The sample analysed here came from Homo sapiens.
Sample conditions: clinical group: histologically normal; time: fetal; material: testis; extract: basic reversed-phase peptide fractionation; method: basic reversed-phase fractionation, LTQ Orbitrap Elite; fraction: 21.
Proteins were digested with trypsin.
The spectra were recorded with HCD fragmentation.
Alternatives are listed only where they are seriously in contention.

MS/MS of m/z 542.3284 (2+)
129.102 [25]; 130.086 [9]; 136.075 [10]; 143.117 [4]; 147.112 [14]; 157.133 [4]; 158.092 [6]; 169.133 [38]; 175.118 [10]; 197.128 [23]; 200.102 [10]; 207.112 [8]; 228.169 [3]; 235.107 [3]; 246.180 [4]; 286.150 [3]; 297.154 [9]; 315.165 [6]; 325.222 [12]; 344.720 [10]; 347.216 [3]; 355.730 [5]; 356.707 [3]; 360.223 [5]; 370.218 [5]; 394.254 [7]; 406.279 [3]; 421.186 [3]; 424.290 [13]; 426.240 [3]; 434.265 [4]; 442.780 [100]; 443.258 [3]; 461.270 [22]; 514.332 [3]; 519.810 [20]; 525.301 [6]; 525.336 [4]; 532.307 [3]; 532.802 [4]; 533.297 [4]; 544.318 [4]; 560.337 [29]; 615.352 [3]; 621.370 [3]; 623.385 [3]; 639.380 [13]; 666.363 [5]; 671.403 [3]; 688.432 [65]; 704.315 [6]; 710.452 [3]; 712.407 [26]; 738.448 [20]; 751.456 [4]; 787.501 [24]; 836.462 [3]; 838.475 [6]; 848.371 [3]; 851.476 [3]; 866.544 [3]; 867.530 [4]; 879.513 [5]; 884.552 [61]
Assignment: [Carbamyl]-GVPVKVTNVK
Probability: 0.99
Next best: -
Calculated monoisotopic mass: 1082.6448 Da
Mass error: -2.3 ppm
From protein: Argininosuccinate synthase (ASS1, P00966)
Species: Homo sapiens
Observed mass: 1082.642 Da
Fragment matches:
129.102 [25] = y1-H2O; 130.086 [9] = y1-NH3; 136.075 [10] = ?; 143.117 [4] = ?; 147.112 [14] = y1; 157.133 [4] = ?; 158.092 [6] = ?; 169.133 [38] = int. VP-CO; 175.118 [10] = ?; 197.128 [23] = int. VP; 200.102 [10] = b2; 207.112 [8] = ?; 228.169 [3] = y2-H2O; 235.107 [3] = ?; 246.180 [4] = y2; 286.150 [3] = ?; 297.154 [9] = b3; 315.165 [6] = int. VTN; 325.222 [12] = int. PVK; 344.720 [10] = y6 2+; 347.216 [3] = ?; 355.730 [5] = ?; 356.707 [3] = ?; 360.223 [5] = y3; 370.218 [5] = ?; 394.254 [7] = y7 2+; 406.279 [3] = ?; 421.186 [3] = ?; 424.290 [13] = int. VPVK; 426.240 [3] = ?; 434.265 [4] = y8-NH3 2+; 442.780 [100] = y8 2+; 443.258 [3] = y4-H2O; 461.270 [22] = y4; 514.332 [3] = ?; 519.810 [20] = ?; 525.301 [6] = ?; 525.336 [4] = int. PVKVT; 532.307 [3] = ?; 532.802 [4] = ?; 533.297 [4] = ?; 544.318 [4] = ?; 560.337 [29] = y5; 615.352 [3] = ?; 621.370 [3] = ?; 623.385 [3] = b6; 639.380 [13] = int. PVKVTN; 666.363 [5] = ?; 671.403 [3] = y6-NH3; 688.432 [65] = y6; 704.315 [6] = ?; 710.452 [3] = ?; 712.407 [26] = ?; 738.448 [20] = ?; 751.456 [4] = ?; 787.501 [24] = y7; 836.462 [3] = ?; 838.475 [6] = b8; 848.371 [3] = ?; 851.476 [3] = ?; 866.544 [3] = y8-H2O; 867.530 [4] = y8-NH3; 879.513 [5] = ?; 884.552 [61] = y8